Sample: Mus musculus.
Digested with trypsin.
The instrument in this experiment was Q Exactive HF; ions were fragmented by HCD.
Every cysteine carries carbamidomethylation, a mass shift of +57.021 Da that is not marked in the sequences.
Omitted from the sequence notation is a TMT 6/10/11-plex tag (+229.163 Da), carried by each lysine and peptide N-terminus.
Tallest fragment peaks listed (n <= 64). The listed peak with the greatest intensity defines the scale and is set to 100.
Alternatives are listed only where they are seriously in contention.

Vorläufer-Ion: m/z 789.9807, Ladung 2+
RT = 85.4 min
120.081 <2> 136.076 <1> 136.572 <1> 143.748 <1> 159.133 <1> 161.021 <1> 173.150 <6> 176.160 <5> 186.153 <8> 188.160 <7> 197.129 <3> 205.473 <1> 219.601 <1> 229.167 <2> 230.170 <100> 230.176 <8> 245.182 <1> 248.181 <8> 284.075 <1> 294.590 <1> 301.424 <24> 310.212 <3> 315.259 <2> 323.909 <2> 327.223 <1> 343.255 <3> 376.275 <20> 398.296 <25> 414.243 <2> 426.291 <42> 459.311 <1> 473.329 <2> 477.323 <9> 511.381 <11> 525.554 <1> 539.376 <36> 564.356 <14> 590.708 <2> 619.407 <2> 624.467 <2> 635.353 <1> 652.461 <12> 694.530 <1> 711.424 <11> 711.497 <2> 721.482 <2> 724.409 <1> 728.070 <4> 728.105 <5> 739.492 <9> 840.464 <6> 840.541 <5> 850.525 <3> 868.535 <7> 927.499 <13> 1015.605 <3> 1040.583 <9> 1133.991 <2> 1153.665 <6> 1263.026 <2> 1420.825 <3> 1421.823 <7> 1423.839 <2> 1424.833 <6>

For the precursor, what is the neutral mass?
In daltons, 1577.947, from (m/z − 1.00728) × 2.

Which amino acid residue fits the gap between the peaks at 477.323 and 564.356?
A difference of 87.033 is observed; it matches serine (S), residue mass 87.032.

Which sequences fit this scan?
PVLLSEFSTK
Chance of being right: 0.99

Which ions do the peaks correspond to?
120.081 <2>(immonium F) 136.076 <1>(?) 136.572 <1>(?) 143.748 <1>(?) 159.133 <1>(?) 161.021 <1>(?) 173.150 <6>(?) 176.160 <5>(?) 186.153 <8>(?) 188.160 <7>(?) 197.129 <3>(?) 205.473 <1>(?) 219.601 <1>(?) 229.167 <2>(?) 230.170 <100>(whole tag) 230.176 <8>(?) 245.182 <1>(?) 248.181 <8>(?) 284.075 <1>(?) 294.590 <1>(?) 301.424 <24>(?) 310.212 <3>(?) 315.259 <2>(?) 323.909 <2>(?) 327.223 <1>(b1) 343.255 <3>(?) 376.275 <20>(y1) 398.296 <25>(a2) 414.243 <2>(?) 426.291 <42>(b2) 459.311 <1>(y2-H2O) 473.329 <2>(?) 477.323 <9>(y2) 511.381 <11>(a3) 525.554 <1>(?) 539.376 <36>(b3) 564.356 <14>(y3) 590.708 <2>(?) 619.407 <2>(?) 624.467 <2>(a4) 635.353 <1>(?) 652.461 <12>(b4) 694.530 <1>(?) 711.424 <11>(y4) 711.497 <2>(a5) 721.482 <2>(b5-H2O) 724.409 <1>(?) 728.070 <4>(?) 728.105 <5>(?) 739.492 <9>(b5) 840.464 <6>(y5) 840.541 <5>(a6) 850.525 <3>(b6-H2O) 868.535 <7>(b6) 927.499 <13>(y6) 1015.605 <3>(b7) 1040.583 <9>(y7) 1133.991 <2>(?) 1153.665 <6>(y8) 1263.026 <2>(?) 1420.825 <3>(?) 1421.823 <7>(?) 1423.839 <2>(?) 1424.833 <6>(?)

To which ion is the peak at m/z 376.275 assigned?
The ion observed at m/z 376.275 is y1. It represents the last residue (K), charge 1+.